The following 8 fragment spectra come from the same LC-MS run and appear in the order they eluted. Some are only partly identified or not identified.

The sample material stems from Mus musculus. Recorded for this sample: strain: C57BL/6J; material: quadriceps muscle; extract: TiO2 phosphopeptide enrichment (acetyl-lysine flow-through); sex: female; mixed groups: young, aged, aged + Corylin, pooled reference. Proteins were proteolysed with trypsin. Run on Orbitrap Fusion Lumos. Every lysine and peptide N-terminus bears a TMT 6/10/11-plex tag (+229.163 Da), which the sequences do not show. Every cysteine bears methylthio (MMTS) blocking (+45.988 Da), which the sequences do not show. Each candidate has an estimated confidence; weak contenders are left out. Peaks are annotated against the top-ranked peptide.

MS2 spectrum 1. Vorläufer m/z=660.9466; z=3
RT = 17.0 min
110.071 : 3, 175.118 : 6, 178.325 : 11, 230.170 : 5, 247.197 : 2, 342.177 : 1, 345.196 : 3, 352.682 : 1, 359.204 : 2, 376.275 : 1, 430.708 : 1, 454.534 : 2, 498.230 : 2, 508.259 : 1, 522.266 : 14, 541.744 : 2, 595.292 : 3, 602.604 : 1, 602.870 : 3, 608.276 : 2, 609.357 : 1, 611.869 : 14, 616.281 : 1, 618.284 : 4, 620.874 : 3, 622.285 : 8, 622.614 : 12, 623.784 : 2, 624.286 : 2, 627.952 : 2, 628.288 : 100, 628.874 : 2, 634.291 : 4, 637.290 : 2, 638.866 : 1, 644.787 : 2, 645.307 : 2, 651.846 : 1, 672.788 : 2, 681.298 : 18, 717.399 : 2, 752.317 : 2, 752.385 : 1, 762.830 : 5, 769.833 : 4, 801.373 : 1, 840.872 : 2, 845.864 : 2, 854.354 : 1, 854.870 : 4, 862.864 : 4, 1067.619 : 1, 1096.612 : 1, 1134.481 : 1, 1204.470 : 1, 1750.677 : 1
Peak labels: 175.118 y1 +R, 359.204 y3 +PS, 522.266 y4 +Y, 637.290 y5 +D, 752.317 y6 +D, 498.230 y8^2+ +SR, 541.744 y9^2+ +S, 345.196 b1 +D, 508.259 b2 +Y, 595.292 b3 +S, 342.177 y3-NH3, 644.787 y11-H3PO4^2+, 769.833 y13-H3PO4^2+, 801.373 b5-H3PO4, 623.784 b9-H3PO4^2+, 681.298 b10-H3PO4^2+, 762.830 b11-H3PO4^2+, 854.870 b13-H3PO4^2+, 628.288 parent-H3PO4^3+, 110.071 imm(H), 230.170 cleaved tag, 624.286 b9-H3PO4^2+ isotope
Ranked matches:
1. DYSHS(ph)SSRDDYPSR	very likely, 90%
2. DYSHSS(ph)SRDDYPSR	long shot, 5%
Same sequence; the site is what is uncertain.

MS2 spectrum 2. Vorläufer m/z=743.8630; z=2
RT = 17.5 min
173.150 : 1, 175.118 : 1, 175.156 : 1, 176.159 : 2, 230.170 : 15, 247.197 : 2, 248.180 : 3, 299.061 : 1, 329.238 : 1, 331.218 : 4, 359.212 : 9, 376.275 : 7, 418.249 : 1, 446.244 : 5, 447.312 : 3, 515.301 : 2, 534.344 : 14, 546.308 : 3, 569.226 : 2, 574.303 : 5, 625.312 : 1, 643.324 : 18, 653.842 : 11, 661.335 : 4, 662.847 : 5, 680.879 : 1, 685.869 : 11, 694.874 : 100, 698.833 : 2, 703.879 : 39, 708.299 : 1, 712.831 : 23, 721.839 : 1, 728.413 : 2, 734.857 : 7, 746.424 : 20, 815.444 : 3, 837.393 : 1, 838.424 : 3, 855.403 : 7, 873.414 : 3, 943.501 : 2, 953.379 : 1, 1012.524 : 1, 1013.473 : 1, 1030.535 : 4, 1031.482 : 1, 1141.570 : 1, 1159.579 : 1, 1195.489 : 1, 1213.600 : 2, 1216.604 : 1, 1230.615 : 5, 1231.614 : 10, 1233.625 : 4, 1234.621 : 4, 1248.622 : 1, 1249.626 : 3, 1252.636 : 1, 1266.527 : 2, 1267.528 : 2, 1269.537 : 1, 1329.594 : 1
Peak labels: 376.275 y1 +K, 447.312 y2 +A, 534.344 y3 +S, 746.424 y5 +PD, 359.212 b1 +E, 446.244 b2 +S, 574.303 b3 +Q, 953.379 b6 +S(ph)PD, 728.413 y5-H2O, 815.444 y6-H3PO4, 943.501 y7-H3PO4, 1030.535 y8-H3PO4, 643.324 b4-H3PO4, 855.403 b6-H3PO4, 1013.473 b8-H3PO4, 331.218 a1, 418.249 a2, 546.308 a3, 694.874 parent-H3PO4^2+, 734.857 parent-H2O^2+, 230.170 cleaved tag
Ranked matches:
1. ESQS(ph)PDSAK	near certain, 99%

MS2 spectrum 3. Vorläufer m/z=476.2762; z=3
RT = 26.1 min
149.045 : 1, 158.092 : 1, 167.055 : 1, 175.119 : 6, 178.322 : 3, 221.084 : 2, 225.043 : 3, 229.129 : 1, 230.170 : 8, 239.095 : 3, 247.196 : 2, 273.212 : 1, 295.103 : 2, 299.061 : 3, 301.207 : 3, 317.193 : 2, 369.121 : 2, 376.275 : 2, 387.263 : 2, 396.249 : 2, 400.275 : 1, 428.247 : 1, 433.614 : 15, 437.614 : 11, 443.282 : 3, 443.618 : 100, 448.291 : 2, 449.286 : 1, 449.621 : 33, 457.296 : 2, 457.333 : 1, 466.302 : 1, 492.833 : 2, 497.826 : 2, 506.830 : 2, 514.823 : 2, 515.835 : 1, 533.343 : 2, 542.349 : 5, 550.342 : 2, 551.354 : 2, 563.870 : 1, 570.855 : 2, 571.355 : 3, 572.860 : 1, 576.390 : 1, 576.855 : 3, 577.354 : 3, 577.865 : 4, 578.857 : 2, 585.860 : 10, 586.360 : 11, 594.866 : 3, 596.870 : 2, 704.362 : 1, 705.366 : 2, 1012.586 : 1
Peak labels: 175.119 y1 +R, 317.193 y3 +AA, 387.263 y5^2+ +KV, 301.207 b1 +A, 400.275 b2 +V, 158.092 y1-NH3, 229.129 y2-NH3, 514.823 y8-H3PO4^2+, 457.296 b5-H3PO4^2+, 506.830 b6-H3PO4^2+, 542.349 b7-H3PO4^2+, 577.865 b8-H3PO4^2+, 273.212 a1, 443.618 parent-H3PO4^3+, 457.333 internal-KV, 230.170 cleaved tag
Ranked matches:
1. AVS(ph)SKVAAR	toss-up, 55%
2. AVSS(ph)KVAAR	toss-up, 45%
Same sequence; the site is what is uncertain.

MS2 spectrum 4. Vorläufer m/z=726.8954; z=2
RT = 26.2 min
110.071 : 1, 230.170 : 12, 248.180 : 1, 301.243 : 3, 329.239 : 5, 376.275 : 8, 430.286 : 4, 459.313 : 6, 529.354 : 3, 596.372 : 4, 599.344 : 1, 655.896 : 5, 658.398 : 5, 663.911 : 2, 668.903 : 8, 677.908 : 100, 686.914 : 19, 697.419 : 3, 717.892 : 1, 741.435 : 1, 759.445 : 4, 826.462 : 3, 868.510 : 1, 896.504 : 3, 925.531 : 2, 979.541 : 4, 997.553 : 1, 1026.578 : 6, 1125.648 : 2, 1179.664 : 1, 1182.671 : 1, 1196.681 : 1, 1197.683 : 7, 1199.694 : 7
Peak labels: 376.275 y1 +K, 329.239 b1 +V, 430.286 b2 +T, 529.354 b3 +V, 658.398 b4 +E, 759.445 b5 +T, 896.504 b6 +H, 459.313 y2-H3PO4, 596.372 y3-H3PO4, 697.419 y4-H3PO4, 826.462 y5-H3PO4, 925.531 y6-H3PO4, 1026.578 y7-H3PO4, 741.435 b5-H2O, 979.541 b7-H3PO4, 301.243 a1, 868.510 a6, 677.908 parent-H3PO4^2+, 717.892 parent-H2O^2+, 110.071 imm(H), 230.170 cleaved tag
Ranked matches:
1. VTVETHT(ph)K	near certain, 99%

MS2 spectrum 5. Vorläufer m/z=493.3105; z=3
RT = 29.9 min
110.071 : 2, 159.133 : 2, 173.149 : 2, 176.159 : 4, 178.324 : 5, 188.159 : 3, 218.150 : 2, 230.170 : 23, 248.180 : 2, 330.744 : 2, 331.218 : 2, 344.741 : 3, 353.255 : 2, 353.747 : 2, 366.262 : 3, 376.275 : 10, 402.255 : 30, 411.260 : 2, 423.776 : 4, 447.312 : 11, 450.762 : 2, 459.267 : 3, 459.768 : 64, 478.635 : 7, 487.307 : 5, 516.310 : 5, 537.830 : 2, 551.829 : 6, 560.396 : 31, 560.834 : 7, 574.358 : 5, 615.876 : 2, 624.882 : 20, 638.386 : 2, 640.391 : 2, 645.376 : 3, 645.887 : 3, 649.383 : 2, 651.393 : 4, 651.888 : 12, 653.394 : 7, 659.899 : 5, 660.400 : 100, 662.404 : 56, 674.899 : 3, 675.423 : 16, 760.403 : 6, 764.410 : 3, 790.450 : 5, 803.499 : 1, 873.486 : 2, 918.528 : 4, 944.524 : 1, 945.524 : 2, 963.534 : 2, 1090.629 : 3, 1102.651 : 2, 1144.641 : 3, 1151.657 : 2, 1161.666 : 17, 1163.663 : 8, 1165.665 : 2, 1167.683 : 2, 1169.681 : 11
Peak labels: 376.275 y1 +K, 447.312 y2 +A, 560.396 y3 +L, 675.423 y4 +D, 790.450 y5 +D, 574.358 y6^2+ +K, 331.218 b1 +T, 344.741 b2^2+ +K, 803.499 b3 +D, 402.255 b3^2+, 918.528 b4 +D, 459.768 b4^2+, 516.310 b5^2+ +L, 1102.651 b6 +A, 551.829 b6^2+, 450.762 b4-H2O^2+, 487.307 parent-H2O^3+, 230.170 cleaved tag
Ranked matches:
1. TKDDLAK	near certain, 99%

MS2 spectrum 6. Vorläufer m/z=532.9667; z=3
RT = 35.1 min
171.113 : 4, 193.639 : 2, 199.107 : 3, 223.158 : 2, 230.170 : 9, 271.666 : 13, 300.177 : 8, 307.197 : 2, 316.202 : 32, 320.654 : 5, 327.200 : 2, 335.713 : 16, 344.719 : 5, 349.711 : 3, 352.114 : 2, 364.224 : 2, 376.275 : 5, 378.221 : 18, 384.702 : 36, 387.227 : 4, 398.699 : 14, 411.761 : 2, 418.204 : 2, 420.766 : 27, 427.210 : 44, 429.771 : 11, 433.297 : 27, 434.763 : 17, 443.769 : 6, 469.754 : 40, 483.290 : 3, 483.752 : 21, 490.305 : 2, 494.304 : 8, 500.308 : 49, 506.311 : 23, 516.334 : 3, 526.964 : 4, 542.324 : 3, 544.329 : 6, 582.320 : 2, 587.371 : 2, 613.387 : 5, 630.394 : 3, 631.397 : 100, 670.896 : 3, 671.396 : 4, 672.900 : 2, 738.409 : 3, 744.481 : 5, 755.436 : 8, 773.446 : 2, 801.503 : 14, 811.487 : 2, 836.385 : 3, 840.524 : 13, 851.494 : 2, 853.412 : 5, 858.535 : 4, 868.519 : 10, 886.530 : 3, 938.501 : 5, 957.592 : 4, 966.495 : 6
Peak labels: 376.275 y1 +K, 433.297 y2 +G, 631.397 y4 +PT, 316.202 y4^2+, 744.481 y5 +L, 801.503 y6 +G, 957.592 y8 +GV, 193.639 b1^2+ +R, 320.654 b3^2+ +SS(ph), 398.699 b5^2+ +GV, 853.412 b6 +G, 427.210 b6^2+, 966.495 b7 +L, 483.752 b7^2+, 516.334 y3-H2O, 613.387 y4-H2O, 307.197 y4-H2O^2+, 542.324 b3-H3PO4, 271.666 b3-H3PO4^2+, 300.177 b4-H3PO4^2+, 349.711 b5-H3PO4^2+, 755.436 b6-H3PO4, 836.385 b6-NH3, 378.221 b6-H3PO4^2+, 418.204 b6-H2O^2+, 868.519 b7-H3PO4, 434.763 b7-H3PO4^2+, 483.290 b8-H3PO4^2+, 938.501 a7, 500.308 parent-H3PO4^3+, 526.964 parent-H2O^3+, 171.113 internal-GL, 199.107 internal-PT, 327.200 internal-GVGL, 230.170 cleaved tag
Ranked matches:
1. RSS(ph)GVGLPTGK	toss-up, 55%
2. RS(ph)SGVGLPTGK	toss-up, 45%
Same sequence; the site is what is uncertain.

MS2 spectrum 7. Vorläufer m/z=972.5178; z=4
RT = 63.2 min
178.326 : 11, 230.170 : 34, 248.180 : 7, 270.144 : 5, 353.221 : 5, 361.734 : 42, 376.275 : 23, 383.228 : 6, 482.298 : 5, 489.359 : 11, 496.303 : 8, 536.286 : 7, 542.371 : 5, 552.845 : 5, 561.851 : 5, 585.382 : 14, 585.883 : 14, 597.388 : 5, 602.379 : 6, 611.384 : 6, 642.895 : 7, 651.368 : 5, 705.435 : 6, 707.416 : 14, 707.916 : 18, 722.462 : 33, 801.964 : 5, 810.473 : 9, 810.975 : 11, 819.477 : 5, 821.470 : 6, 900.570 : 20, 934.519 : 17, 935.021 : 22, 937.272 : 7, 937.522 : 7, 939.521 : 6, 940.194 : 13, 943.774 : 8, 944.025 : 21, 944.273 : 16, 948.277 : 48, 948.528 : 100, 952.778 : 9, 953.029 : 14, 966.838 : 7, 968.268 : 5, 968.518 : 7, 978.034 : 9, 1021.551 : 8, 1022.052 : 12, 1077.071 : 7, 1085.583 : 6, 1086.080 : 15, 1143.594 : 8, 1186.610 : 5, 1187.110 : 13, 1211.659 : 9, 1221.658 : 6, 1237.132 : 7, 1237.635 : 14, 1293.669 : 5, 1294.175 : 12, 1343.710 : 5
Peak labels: 376.275 y1 +K, 489.359 y2 +L, 900.570 y6, 585.382 y8^2+ +RI, 642.895 y9^2+ +D, 707.416 y10^2+ +E, 821.470 y12^2+ +ID, 934.519 y14^2+ +PE, 978.034 y15^2+ +S, 1021.551 y16^2+ +S, 1085.583 y17^2+ +Q, 1186.610 y19^2+ +SD, 1237.132 y20^2+ +T, 1293.669 y21^2+ +L, 542.371 b2 +RR, 651.368 b9^2+, 707.916 b10^2+ +L, 1237.635 b20^2+, 1077.071 y17-NH3^2+, 722.462 b4-H3PO4, 361.734 b4-H3PO4^2+, 496.303 b7-H3PO4^2+, 536.286 b7-H2O^2+, 552.845 b8-H3PO4^2+, 602.379 b9-H3PO4^2+, 810.473 b13-H3PO4^2+, 968.268 parent-NH3^4+, 270.144 internal-PAT, 383.228 internal-PATL, 482.298 internal-PATLV, 230.170 cleaved tag, 585.883 y8^2+ isotope, 810.975 b13-H3PO4^2+ isotope, 935.021 y14^2+ isotope, 968.518 parent-NH3^4+ isotope, 1022.052 y16^2+ isotope, 1086.080 y17^2+ isotope, 1187.110 y19^2+ isotope, 1294.175 y21^2+ isotope
Ranked matches:
1. RRPT(ph)PATLVLTSDQSSPEIDEDRIPNSLLK	near certain, 99%

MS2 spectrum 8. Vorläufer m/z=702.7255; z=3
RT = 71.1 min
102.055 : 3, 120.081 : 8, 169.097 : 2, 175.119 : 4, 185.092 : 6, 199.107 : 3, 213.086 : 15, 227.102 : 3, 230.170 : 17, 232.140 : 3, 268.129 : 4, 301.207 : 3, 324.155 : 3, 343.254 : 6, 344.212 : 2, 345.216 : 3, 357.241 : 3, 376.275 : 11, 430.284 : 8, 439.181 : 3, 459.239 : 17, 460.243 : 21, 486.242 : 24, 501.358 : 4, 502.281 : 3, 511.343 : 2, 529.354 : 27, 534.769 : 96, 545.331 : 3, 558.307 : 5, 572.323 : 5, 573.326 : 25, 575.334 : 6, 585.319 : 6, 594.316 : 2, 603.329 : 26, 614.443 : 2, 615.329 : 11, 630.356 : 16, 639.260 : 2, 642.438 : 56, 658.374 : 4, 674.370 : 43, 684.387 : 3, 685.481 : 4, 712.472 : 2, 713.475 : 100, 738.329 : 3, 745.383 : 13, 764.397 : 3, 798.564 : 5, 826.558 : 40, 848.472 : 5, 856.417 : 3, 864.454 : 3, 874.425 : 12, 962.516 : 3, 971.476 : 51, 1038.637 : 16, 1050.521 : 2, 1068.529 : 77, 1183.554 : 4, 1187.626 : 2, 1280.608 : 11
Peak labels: 175.119 y1 +R, 232.140 y2 +G, 630.356 y6, 745.383 y7 +D, 874.425 y8 +E, 971.476 y9 +P, 486.242 y9^2+, 1068.529 y10 +P, 534.769 y10^2+, 1183.554 y11 +D, 1280.608 y12 +P, 343.254 b1 +L, 430.284 b2 +S, 529.354 b3 +V, 642.438 b4 +L, 713.475 b5 +A, 826.558 b6 +L, 1038.637 b8 +PD, 856.417 y8-H2O, 1050.521 y10-H2O, 511.343 b3-H2O, 501.358 a3, 614.443 a4, 685.481 a5, 798.564 a6, 185.092 internal-PD-CO, 199.107 internal-PE-CO, 213.086 internal-PD, 227.102 internal-PE, 324.155 internal-PPE, 439.181 internal-DPPE, 639.260 internal-PPEDAE, 102.055 imm(E), 230.170 cleaved tag
Ranked matches:
1. LSVLALPDPPEDAEVVGR	near certain, 99%